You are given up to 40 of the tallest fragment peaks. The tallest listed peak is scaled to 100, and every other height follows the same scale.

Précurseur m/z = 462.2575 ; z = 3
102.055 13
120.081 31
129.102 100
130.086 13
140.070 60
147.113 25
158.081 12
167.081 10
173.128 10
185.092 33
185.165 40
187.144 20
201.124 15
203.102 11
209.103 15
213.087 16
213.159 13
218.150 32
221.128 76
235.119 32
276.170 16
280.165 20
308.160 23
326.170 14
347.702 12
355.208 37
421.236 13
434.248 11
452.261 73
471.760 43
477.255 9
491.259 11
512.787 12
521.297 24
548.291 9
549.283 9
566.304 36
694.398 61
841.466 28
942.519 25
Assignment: ETLVTFKNPHAK
Conf.: 99%
Alternative assignments: none in contention
Formula: C63H101N17O18; Monoisotopic mass: 1383.7510 Da; Mass error: -0.3 ppm; Explained intensity: 74%; Bonds covered: 9 of 11; Observed mass: 1383.751 Da
Fragment matches: 147.113 [y1], 218.150 [y2], 355.208 [y3], 452.261 [y4], 566.304 [y5], 694.398 [y6], 347.702 [y6^2], 841.466 [y7], 421.236 [y7^2], 942.519 [y8], 471.760 [y8^2], 521.297 [y9^2], 129.102 [y1-H2O], 130.086 [y1-NH3], 201.124 [y2-NH3], 434.248 [y4-H2O], 512.787 [y9-NH3^2], 213.087 [b2-H2O], 326.170 [b3-H2O], 102.055 [a1], 203.102 [a2], 185.165 [LV-CO internal], 209.103 [HA internal], 213.159 [LV internal], 235.119 [PH internal], 276.170 [FK internal], 477.255 [KNPH internal], 491.259 [TFKN internal], 120.081 [immonium F]

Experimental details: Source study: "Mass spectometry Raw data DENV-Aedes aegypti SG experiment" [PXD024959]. Species in the dataset: Aedes aegypti and Dengue virus. Proteins were digested with trypsin.